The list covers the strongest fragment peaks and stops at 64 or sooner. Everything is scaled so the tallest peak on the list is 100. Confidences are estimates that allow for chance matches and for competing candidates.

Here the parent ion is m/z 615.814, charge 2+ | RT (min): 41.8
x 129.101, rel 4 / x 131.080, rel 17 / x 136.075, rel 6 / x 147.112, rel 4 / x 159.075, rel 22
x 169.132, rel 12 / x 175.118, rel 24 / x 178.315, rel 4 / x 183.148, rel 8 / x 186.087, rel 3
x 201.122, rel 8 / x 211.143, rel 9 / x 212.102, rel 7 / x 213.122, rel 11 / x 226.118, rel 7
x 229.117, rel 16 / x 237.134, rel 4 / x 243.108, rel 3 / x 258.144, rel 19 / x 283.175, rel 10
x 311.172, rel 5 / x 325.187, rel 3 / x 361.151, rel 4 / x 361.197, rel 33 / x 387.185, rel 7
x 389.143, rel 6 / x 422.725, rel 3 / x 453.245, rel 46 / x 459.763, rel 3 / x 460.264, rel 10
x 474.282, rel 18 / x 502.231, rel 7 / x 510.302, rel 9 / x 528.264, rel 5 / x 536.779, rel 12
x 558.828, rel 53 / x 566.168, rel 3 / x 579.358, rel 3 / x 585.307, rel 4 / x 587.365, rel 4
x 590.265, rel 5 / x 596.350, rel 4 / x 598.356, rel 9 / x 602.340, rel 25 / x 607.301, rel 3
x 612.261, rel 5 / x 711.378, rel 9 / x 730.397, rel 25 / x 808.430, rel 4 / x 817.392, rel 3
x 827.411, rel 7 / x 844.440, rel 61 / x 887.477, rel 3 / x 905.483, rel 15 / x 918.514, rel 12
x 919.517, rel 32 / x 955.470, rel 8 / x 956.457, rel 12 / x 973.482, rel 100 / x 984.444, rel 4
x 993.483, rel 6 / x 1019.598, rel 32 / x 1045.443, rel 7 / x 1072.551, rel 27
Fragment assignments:
mz,ion
175.118,y(1)
361.197,y(2)
474.282,y(3)
602.340,y(4)
730.397,y(5)
844.440,y(6)
422.725,y(6)^2+
973.482,y(7)
1072.551,y(8)
536.779,y(8)^2+
159.075,b(2)
258.144,b(3)
387.185,b(4)
585.307,y(4)-NH3
827.411,y(6)-NH3
955.470,y(7)-H2O
956.457,y(7)-NH3
528.264,y(8)-NH3^2+
612.261,b(6)-NH3
131.080,a(2)
607.301,precursor-NH3^2+
201.122,internal VE-CO
229.117,internal VE
243.108,internal NQ
Assignment: SAVENQQLWR
Estimated confidence: 99%
Monoisotopic mass: 1229.6153 Da
Explained intensity: 54%
Bond coverage: 8 of 9
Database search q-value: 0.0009
Neutral mass: 1229.613 Da
Order not fixed by the main ion series: S1-A2

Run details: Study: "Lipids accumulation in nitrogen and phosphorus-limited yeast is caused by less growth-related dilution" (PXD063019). Species in the dataset: Yarrowia lipolytica and Rhodotorula toruloides. Conditions of this sample: strain: IFO0880; material: cells; method: label-free data-dependent acquisition, Orbitrap Fusion Lumos. The peptides result from digestion with trypsin. Dissociation method: HCD.